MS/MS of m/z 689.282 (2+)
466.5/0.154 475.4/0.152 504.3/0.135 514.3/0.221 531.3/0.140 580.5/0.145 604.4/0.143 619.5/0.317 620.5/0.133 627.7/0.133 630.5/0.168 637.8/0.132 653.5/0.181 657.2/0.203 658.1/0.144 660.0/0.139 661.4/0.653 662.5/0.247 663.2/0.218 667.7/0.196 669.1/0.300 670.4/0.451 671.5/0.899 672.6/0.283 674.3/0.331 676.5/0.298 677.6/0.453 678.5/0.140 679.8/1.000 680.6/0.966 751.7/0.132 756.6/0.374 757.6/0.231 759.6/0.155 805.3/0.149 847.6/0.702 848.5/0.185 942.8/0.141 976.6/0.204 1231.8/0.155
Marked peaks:
ion	m/z
y(5)	475.4
b(5)-NH3	514.3
b(5)	531.3
y(6)	604.4
y(7)	661.4
y(7) isotope	662.5
y(8)	847.6
y(8) isotope	848.5
y(9)	976.6
b(12)	1231.8
Peptide call: DGNDEWGEGAAEK - very strong
Modified residues: none; Elemental formula: C56H80N16O25; Calculated mass: 1376.5481 Da; Cleavages seen: 6 of 12; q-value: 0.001; Specificity: one end was not made by the enzyme

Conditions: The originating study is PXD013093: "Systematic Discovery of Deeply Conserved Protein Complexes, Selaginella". Species: Selaginella moellendorffii. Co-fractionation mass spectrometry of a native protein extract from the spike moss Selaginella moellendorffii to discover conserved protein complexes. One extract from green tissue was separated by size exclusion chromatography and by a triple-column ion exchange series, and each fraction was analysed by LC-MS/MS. Recorded for this sample: run type: fraction series; material: green tissue; extract: native protein extract, size exclusion chromatography; fraction: SEC fraction 23. Digestion was done with trypsin. Instrument of acquisition: Orbitrap Fusion Lumos. Fragment tolerance: 0.5 m/z.